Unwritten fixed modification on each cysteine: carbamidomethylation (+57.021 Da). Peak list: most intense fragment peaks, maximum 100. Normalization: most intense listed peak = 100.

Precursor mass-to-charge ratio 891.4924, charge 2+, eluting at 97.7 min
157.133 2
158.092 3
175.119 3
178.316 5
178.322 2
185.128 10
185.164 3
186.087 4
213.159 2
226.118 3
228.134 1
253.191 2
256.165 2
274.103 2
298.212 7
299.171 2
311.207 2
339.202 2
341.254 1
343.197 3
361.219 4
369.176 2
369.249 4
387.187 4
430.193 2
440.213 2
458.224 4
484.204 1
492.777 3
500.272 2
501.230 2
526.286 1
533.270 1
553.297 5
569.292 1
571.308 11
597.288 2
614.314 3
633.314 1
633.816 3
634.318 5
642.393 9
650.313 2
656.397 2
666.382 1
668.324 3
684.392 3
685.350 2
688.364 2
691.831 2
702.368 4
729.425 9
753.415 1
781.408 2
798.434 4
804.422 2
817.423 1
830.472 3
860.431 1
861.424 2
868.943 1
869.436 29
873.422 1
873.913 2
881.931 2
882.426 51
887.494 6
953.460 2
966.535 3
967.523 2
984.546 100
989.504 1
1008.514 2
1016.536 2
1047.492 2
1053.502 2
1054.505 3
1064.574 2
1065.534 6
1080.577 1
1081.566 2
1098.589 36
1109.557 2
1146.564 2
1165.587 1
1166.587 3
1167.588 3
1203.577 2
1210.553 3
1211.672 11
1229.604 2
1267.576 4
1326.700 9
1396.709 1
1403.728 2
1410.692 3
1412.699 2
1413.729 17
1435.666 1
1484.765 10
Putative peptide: IAIASDLNPGTSPALSVR (95%)
Monoisotopic mass: 1780.9683 Da
Matched intensity: 58%
Observed mass: 1780.970 Da
Fragment assignments: a2 = 157.133, y1-17 = 158.092, y1 = 175.119, b2 = 185.128, internal-LN = 228.134, internal-AIA = 256.165, internal-ASD = 274.103, b3 = 298.212, a4 = 341.254, internal-AIAS = 343.197, y3 = 361.219, b4 = 369.249, internal-IASD = 387.187, internal-SDLN = 430.193, internal-DLNP = 440.213, y10^2 = 492.777, b6-18 = 553.297, b6 = 571.308, y6 = 642.393, a7 = 656.397, b7-18 = 666.382, b7 = 684.392, y7 = 729.425, b8-17 = 781.408, b8 = 798.434, y8 = 830.472, y9 = 887.494, y10-18 = 966.535, y10-17 = 967.523, y10 = 984.546, y11-18 = 1080.577, y11-17 = 1081.566, y11 = 1098.589, y12 = 1211.672, y13 = 1326.700, y14-17 = 1396.709, y14 = 1413.729, y15 = 1484.765

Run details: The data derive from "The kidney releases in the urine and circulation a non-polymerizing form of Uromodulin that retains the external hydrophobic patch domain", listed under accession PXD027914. Sample conditions: organism: Homo sapiens; method: Orbitrap Fusion Lumos, trypsin digest, EThcD. Enzymatic digestion was performed using trypsin. Which fragmentation method? HCD.